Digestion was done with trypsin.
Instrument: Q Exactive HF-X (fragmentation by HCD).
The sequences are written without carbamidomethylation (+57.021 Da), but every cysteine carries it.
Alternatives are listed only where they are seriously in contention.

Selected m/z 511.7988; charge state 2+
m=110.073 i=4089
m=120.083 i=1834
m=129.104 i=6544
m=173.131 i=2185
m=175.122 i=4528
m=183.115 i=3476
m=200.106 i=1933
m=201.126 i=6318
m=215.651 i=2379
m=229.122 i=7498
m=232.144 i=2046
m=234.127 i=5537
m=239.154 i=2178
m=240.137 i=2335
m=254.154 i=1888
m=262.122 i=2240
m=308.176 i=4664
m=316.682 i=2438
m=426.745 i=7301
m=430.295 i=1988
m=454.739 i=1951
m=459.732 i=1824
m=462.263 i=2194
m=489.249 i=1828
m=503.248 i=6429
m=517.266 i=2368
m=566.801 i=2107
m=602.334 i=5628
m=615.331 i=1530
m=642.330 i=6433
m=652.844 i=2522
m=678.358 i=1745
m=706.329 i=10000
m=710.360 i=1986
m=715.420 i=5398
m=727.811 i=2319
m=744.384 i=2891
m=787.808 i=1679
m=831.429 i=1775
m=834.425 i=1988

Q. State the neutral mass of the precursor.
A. Taking the proton mass 1.00728 off the m/z and then multiplying by 2 gives 1021.583 Da.

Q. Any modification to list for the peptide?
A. The answer is no.

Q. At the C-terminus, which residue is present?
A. Arginine (R).

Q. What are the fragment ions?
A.
mz,ion
175.122,y1 +R
232.144,y2 +G
489.249,y4 +QE
602.334,y5 +I
715.420,y6 +L
426.745,y7^2 +H
462.263,y8^2 +A
308.176,b3 +VAH
110.073,imm. H

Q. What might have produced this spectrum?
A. VAHLIQEGR
ID confidence: very high, 99%